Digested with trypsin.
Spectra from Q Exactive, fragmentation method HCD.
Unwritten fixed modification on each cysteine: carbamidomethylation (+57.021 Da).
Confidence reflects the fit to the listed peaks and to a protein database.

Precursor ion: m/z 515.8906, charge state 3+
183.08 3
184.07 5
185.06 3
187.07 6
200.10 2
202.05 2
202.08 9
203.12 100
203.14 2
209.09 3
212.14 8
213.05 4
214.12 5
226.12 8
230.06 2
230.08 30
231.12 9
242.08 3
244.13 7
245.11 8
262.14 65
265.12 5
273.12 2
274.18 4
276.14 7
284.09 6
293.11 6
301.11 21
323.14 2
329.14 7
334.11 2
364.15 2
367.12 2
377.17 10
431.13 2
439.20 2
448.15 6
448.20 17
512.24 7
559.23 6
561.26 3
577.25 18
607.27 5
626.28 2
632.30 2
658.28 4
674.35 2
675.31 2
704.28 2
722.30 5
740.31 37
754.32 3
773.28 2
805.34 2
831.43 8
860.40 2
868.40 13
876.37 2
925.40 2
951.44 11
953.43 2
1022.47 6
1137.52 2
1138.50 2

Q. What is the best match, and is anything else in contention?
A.
1) MVNDAM[Oxidation]KYEADDK [0.98]

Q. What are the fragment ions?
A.
- y2, 262.14
- y3, 377.17
- y4, 448.20
- y5, 577.25
- y6, 740.31
- y7, 868.40
- y11^2, 658.28
- b2, 231.12
- y2-H2O, 244.13
- y2-NH3, 245.11
- y5-H2O, 559.23
- y6-H2O, 722.30
- y8-CH4SO, 951.44
- y9-CH4SO, 1022.47
- y11-CH4SO^2, 626.28
- a2, 203.12
- int. DA, 187.07
- int. ND-CO, 202.08
- int. VN, 214.12
- int. ND, 230.08
- int. YE-CO, 265.12
- int. M[Oxidation]K, 276.14
- int. YE, 293.11
- int. NDA, 301.11
- int. VND, 329.14
- int. DAM[Oxidation], 334.11
- int. YEA, 364.15
- int. M[Oxidation]KY, 439.20
- int. NDAM[Oxidation], 448.15